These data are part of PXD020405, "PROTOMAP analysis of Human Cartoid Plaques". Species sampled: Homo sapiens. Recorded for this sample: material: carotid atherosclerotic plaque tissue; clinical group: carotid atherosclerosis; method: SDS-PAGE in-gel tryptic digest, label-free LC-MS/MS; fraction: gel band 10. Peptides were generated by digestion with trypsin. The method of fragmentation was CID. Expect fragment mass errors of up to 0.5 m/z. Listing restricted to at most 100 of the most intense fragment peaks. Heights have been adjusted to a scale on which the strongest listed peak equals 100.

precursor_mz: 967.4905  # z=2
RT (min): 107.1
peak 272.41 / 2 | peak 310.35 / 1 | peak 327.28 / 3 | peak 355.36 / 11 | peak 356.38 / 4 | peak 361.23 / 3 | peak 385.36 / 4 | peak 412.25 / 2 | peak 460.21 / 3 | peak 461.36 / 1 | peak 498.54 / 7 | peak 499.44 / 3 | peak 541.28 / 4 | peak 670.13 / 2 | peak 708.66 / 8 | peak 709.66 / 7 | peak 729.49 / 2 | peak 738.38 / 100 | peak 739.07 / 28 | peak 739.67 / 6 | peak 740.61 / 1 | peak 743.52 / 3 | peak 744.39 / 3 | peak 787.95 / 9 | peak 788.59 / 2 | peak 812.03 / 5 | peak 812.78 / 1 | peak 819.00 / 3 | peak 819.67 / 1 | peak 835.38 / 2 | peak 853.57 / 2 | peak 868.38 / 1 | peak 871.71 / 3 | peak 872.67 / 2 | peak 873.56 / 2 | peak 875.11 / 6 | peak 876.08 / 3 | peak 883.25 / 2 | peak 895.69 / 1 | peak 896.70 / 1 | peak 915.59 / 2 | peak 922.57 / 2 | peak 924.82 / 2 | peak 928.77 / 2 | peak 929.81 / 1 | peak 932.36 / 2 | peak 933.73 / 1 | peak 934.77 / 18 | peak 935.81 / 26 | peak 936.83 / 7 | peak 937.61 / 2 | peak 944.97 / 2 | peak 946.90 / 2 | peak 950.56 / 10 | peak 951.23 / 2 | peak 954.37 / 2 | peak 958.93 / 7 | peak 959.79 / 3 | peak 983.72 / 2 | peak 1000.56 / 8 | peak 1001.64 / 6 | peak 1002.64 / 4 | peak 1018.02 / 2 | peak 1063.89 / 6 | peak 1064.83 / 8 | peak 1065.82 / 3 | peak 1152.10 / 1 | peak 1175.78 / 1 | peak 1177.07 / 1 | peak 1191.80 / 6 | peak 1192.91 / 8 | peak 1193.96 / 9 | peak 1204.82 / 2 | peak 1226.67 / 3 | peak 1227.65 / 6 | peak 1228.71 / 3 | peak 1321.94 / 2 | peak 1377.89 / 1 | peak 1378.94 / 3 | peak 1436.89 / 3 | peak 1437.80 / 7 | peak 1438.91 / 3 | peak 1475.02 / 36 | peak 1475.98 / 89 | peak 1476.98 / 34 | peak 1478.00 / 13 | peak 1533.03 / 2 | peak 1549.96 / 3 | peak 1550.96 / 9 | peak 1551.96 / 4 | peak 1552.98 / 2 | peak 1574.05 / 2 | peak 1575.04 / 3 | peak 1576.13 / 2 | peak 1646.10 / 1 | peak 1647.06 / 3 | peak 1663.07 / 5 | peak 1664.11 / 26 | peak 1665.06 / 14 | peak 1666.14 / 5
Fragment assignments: 272.41 = y2; 361.23 = b3; 385.36 = y3; 460.21 = b4; 461.36 = b4 M+1; 498.54 = y4; 499.44 = y4 M+1; 708.66 = y6; 738.38 = y13^2; 743.52 = b7; 934.77 = y8; 1000.56 = b9; 1001.64 = b9 M+1; 1063.89 = y9; 1191.80 = y10; 1226.67 = b11; 1436.89 = b13; 1475.02 = y13; 1549.96 = b14; 1663.07 = b15
Matches:
1. GEC(pam)VPGEQEPEPILIPR [likely]
Measured neutral mass: 1932.966 Da